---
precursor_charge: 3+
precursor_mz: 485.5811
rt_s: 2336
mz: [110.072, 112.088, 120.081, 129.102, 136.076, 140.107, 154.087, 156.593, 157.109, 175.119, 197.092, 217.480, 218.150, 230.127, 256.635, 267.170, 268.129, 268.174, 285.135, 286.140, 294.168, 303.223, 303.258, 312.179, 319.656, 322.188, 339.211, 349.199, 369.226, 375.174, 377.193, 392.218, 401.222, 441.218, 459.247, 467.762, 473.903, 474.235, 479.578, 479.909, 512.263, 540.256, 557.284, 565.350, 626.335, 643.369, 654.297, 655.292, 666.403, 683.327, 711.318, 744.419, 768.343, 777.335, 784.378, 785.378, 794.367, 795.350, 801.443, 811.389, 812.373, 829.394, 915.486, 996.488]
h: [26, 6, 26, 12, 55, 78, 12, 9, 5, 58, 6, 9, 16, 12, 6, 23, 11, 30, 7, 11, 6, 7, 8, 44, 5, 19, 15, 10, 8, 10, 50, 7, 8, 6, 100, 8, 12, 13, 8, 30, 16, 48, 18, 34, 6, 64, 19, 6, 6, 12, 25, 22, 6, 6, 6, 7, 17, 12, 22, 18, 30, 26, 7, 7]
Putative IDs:
1. RGYYNGTK(+56.03)FHR | 90%
Modifications: propionylation on K8 | Chemical formula: C66H95N21O17 | Precursor error: -0.0 ppm | Organism: Homo sapiens | Measured neutral mass: 1453.721 Da | Order taken from the database: R1-Y3
Peak labels: 110.07 (immonium H) | 112.09 (immonium R-NH3) | 120.08 (immonium F) | 136.08 (immonium Y) | 156.59 (y2++) | 157.11 (y1-H2O) | 175.12 (y1) | 230.13 (y3++) | 285.14 (int. FH) | 294.17 (y2-H2O) | 312.18 (y2) | 322.19 (y4++) | 349.20 (a3) | 377.19 (b3) | 392.22 (y6-H2O++) | 401.22 (y6++) | 459.25 (y3) | 479.58 (precursor-H2O+++) | 479.91 (precursor-NH3+++) | 512.26 (a4) | 540.26 (b4) | 626.34 (y4-NH3) | 643.37 (y4) | 654.30 (b5) | 683.33 (a6) | 711.32 (b6) | 744.42 (y5) | 784.38 (a7) | 794.37 (b7-H2O) | 795.35 (b7-NH3) | 801.44 (y6) | 812.37 (b7) | 915.49 (y7) | 996.49 (b8)

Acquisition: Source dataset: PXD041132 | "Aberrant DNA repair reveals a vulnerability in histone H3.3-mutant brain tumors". Origin (species): Homo sapiens. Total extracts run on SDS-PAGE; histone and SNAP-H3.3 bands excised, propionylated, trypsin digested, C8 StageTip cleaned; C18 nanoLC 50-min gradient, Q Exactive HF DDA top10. Recorded for this sample: strain: U2OS; material: cells (histone gel bands from total extract). Digestion protease: trypsin. Which instrument and fragmentation? Q Exactive HF and HCD.